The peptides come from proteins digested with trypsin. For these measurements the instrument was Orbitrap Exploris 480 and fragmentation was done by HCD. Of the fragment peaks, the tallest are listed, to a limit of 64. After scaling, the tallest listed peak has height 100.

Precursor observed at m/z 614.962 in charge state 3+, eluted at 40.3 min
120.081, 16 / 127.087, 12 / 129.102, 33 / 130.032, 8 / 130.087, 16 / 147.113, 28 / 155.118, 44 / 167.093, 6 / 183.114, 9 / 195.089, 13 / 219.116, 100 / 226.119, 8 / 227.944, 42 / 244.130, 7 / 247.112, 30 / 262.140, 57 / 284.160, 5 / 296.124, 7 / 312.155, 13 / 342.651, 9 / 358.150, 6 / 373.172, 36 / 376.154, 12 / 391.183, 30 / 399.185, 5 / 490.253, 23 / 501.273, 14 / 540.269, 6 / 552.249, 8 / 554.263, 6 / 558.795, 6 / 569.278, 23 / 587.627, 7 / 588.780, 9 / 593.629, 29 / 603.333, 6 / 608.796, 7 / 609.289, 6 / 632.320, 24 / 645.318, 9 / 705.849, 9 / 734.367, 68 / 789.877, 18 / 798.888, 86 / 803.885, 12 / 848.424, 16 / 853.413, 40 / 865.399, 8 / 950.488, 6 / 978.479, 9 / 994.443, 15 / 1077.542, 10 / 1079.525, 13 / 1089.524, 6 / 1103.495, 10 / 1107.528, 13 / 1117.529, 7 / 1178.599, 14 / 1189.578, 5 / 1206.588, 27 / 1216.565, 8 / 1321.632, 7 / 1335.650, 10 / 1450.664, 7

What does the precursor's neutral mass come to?
The expression (m/z − 1.00728) × 3 evaluates to 1841.864 Da.

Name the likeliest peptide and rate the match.
M(+15.99)VEGFFDRGANIVEDK
Assignment confidence: almost certain, 99%

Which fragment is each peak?
a2 = 219.116, y14++ = 798.888, y13++ = 734.367, y2 = 262.140, y3-H2O = 373.172, y1-H2O = 129.102, y3 = 391.183, b2 = 247.112, prec-CH4SO+++ = 593.629, y1 = 147.113, y11++ = 632.320, y4 = 490.253, y14-H2O++ = 789.877, imm F = 120.081, y15++ = 848.424, y1-NH3 = 130.087, y9++ = 501.273, b3-CH4SO = 312.155, b3 = 376.154, b2-CH4SO = 183.114, y12++ = 705.849, y2-H2O = 244.130, prec-NH3+++ = 609.289, y5 = 603.333

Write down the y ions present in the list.
y1, y2, y3, y4, y5, y9, y11, y12, y13, y14 and y15.